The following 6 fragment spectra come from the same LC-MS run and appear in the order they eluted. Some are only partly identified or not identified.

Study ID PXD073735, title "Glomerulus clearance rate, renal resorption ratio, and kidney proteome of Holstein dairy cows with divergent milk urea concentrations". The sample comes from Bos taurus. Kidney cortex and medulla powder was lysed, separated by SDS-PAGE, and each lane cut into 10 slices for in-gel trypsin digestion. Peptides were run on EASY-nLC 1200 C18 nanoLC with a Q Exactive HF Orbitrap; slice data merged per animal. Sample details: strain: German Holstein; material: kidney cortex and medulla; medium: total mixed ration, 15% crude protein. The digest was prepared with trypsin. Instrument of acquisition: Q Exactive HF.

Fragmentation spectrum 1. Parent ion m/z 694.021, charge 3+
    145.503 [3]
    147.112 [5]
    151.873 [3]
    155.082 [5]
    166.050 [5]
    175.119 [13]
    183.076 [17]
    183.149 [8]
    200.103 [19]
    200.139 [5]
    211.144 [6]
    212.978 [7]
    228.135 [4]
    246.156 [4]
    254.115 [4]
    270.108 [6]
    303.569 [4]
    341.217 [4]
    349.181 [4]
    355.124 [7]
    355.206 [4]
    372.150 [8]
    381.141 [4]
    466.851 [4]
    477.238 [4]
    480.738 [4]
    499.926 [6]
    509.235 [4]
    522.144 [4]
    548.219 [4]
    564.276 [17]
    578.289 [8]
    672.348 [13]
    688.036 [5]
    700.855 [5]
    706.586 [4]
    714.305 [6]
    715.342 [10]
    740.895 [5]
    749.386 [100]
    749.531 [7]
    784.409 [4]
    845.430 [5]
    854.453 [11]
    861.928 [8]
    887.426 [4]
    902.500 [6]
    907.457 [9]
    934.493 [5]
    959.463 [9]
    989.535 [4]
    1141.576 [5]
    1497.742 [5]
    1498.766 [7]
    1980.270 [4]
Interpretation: AQGDPIPGPQESPKIPYER at M+1
Match probability: 99%
Modified residues: none
Backbone bonds with an ion: 9 of 18
Protein: Protein transport protein Sec31A (SEC31A, A0AAA9SZZ0)
Measured neutral mass: 2079.041 Da (M+1 peak)
Fragment ions: [(749.386, "y13++"), (200.103, "b2+"), (183.076, "b2-NH3+"), (564.276, "y4+"), (672.348, "y11++"), (175.119, "y1+"), (854.453, "y15++"), (372.150, "b4+"), (183.149, "int(PI-CO)"), (1498.766, "b15-NH3+"), (355.124, "b4-NH3+"), (902.500, "y7+"), (211.144, "int(PI)"), (270.108, "int(GDP)"), (700.855, "y12++"), (155.082, "int(PG)"), (989.535, "y8+"), (509.235, "int(PGPQE)")]

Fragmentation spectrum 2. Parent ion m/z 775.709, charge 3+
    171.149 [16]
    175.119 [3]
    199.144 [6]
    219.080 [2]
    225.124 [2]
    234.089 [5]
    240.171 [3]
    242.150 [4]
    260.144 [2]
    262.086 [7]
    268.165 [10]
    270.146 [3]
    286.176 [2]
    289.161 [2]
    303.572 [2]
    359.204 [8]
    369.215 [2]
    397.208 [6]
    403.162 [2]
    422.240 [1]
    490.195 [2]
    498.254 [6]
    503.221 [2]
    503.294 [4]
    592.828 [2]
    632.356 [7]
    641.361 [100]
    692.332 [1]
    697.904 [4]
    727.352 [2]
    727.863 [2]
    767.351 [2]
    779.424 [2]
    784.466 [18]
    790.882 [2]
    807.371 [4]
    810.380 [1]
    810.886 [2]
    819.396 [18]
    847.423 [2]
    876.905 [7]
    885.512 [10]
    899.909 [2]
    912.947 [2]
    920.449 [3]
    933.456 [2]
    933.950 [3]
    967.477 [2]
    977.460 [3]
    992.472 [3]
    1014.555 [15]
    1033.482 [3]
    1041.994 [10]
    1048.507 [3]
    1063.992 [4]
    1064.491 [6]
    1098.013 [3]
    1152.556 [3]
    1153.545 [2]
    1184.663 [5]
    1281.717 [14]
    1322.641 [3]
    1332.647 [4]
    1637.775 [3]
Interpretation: VVSC(+71.04)IDPSMGLSEEQKEFQK
Match probability: 90%
Modified residues: propionamide on C4
Backbone bonds with an ion: 9 of 19
Protein: Isobutyryl-CoA dehydrogenase, mitochondrial (ACAD8, Q0NXR6)
Measured neutral mass: 2324.105 Da
Fragment ions: [(819.396, "y14++"), (171.149, "a2+"), (268.165, "b3-H2O+"), (876.905, "y15++"), (199.144, "b2+"), (1064.491, "y18++ M+1"), (1063.992, "y18++"), (1637.775, "y14+"), (933.950, "y16++ M+1"), (1048.507, "y8-NH3+"), (1152.556, "y9+"), (1322.641, "y11+"), (933.456, "y16++"), (490.195, "int(SC(+71.04)ID)"), (286.176, "b3+"), (810.886, "y14-NH3++"), (403.162, "int(C(+71.04)ID)"), (727.352, "y12++"), (810.380, "y14-H2O++"), (422.240, "y3+")]

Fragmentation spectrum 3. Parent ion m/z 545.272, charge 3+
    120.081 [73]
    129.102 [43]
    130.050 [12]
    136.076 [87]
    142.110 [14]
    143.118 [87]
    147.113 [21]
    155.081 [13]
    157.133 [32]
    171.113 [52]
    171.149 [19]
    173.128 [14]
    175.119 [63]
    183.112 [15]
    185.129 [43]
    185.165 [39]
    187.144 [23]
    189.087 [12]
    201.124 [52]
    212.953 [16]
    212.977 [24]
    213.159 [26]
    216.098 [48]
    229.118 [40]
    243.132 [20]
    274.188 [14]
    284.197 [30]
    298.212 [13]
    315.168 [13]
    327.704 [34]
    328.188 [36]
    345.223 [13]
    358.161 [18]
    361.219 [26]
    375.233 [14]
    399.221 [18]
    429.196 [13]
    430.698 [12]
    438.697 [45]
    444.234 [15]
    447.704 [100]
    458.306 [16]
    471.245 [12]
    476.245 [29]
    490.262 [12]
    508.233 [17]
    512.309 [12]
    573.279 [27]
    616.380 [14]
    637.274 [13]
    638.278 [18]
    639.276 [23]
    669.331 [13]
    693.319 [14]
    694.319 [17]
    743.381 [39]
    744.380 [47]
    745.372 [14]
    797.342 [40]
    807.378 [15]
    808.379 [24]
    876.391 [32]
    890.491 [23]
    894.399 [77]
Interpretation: unknown
Measured neutral mass: 1632.794 Da

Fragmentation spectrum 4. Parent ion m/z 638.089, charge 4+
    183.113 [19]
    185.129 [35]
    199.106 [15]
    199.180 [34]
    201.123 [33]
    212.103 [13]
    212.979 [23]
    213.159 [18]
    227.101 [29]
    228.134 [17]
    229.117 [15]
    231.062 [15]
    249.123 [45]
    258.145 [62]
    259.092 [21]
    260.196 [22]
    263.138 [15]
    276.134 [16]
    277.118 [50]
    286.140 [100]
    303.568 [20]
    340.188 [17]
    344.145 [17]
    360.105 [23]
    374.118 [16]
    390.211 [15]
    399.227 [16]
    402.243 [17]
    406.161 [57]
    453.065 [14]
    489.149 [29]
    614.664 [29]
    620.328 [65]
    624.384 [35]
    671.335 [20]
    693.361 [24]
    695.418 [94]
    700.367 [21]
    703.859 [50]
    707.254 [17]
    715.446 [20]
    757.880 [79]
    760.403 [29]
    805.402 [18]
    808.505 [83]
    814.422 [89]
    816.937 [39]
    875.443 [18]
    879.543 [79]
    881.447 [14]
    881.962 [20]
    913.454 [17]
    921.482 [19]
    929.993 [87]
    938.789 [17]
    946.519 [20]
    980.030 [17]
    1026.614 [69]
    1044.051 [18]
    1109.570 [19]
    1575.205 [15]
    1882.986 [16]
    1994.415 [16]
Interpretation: ALFEEVPELLTETEKKEWIDK at M+2
Match probability: 90%
Modified residues: none
Backbone bonds with an ion: 7 of 20
Protein: Bifunctional purine biosynthesis protein ATIC (ATIC, Q0VCK0)
Measured neutral mass: 2548.327 Da (M+2 peak)
Fragment ions: [(929.993, "y15++"), (620.328, "y15+++"), (703.859, "y11++"), (816.937, "y13++"), (185.129, "b2+"), (760.403, "y12++"), (671.335, "b6-H2O+"), (946.519, "y7+"), (921.482, "y15-NH3++"), (1044.051, "y17++")]

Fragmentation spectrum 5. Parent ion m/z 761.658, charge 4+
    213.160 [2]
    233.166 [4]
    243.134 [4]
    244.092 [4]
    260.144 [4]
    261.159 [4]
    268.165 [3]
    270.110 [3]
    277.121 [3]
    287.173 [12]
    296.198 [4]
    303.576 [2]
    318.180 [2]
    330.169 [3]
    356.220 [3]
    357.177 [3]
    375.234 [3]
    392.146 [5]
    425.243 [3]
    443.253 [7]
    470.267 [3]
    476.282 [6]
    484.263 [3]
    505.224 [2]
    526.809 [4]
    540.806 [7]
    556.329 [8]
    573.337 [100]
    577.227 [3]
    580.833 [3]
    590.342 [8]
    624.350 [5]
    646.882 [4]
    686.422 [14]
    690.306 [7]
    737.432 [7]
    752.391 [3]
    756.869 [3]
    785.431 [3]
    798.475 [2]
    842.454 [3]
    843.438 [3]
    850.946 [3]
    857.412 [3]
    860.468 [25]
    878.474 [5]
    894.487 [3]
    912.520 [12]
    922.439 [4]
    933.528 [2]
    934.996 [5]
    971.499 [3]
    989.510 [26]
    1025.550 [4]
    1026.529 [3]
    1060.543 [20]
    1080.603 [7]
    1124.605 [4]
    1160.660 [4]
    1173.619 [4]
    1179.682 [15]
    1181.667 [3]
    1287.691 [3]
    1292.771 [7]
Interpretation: LSLELGGKNPAVIFEDANLAEC(+71.04)IPTTVR at M+2
Match probability: 99%
Modified residues: propionamide on C22
Backbone bonds with an ion: 17 of 27
Protein: 2-aminomuconic semialdehyde dehydrogenase (ALDH8A1, Q0P5F9)
Measured neutral mass: 3042.603 Da (M+2 peak)
Fragment ions: [(573.337, "y5+"), (989.510, "y8+"), (860.468, "y7+"), (1060.543, "y9+"), (1179.682, "b12+"), (686.422, "y6+"), (912.520, "b9+"), (287.173, "y5++"), (556.329, "b5+"), (590.342, "b12++"), (1080.603, "b11+"), (443.253, "b4+"), (1292.771, "b13+"), (540.806, "b11++"), (476.282, "y4+"), (392.146, "int(FED)"), (934.996, "b18++"), (646.882, "b13++"), (233.166, "int(IF-CO)"), (296.198, "b3-H2O+"), (1173.619, "y10+"), (243.134, "int(LE)"), (261.159, "int(IF)"), (842.454, "b16++"), (277.121, "int(FE)"), (843.438, "y7-NH3+"), (425.243, "b4-H2O+"), (1287.691, "y11+"), (268.165, "int(PAV)"), (375.234, "y3+"), (357.177, "int(ELGG)"), (356.220, "int(LEL)"), (330.169, "int(SLE)"), (971.499, "y8-H2O+"), (213.160, "int(VI)"), (798.475, "b8+")]

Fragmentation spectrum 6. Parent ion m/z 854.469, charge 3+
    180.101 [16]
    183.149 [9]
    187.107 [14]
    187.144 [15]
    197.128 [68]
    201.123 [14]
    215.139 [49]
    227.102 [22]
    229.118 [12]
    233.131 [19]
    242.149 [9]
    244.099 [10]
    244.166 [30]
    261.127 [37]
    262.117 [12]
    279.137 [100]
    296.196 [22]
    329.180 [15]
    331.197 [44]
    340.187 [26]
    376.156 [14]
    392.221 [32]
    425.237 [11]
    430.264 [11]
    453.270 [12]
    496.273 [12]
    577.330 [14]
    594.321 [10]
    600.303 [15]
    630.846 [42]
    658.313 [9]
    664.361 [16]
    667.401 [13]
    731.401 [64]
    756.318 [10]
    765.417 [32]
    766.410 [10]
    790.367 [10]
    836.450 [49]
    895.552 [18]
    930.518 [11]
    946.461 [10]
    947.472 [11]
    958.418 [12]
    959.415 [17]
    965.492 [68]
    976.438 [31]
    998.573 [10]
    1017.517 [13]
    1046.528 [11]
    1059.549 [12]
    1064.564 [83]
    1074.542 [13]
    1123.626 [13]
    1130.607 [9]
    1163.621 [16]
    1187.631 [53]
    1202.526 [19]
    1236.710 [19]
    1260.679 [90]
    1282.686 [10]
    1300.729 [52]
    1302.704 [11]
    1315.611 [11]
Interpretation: IKLIDM(+15.99)LSEAGLPVVEATSFVSPK at M+1
Match probability: 99%
Modified residues: oxidation on M6
Backbone bonds with an ion: 14 of 23
Protein: Hydroxymethylglutaryl-CoA lyase, mitochondrial (HMGCL, Q29448)
Measured neutral mass: 2560.385 Da (M+1 peak)
Fragment ions: [(1260.679, "y12+"), (1064.564, "y10+"), (965.492, "y9+"), (197.128, "int(PV)"), (1187.631, "b11+"), (1300.729, "b12+"), (836.450, "y8+"), (331.197, "y3+"), (630.846, "y12++"), (261.127, "int(M(+15.99)L)"), (765.417, "y7+"), (244.166, "y2+"), (296.196, "int(PVV)"), (1236.710, "b12-CH4SO+"), (233.131, "int(M(+15.99)L-CO)"), (664.361, "y6+"), (1163.621, "y11+"), (201.123, "int(LS)"), (187.107, "int(VS)"), (577.330, "y5+"), (229.118, "int(ID)"), (496.273, "int(PVVEA)"), (425.237, "int(PVVE)"), (930.518, "b8+"), (430.264, "y4+"), (947.472, "y9-H2O+"), (594.321, "b11++"), (1282.686, "b12-H2O+"), (1130.607, "b10+"), (242.149, "int(AGL)")]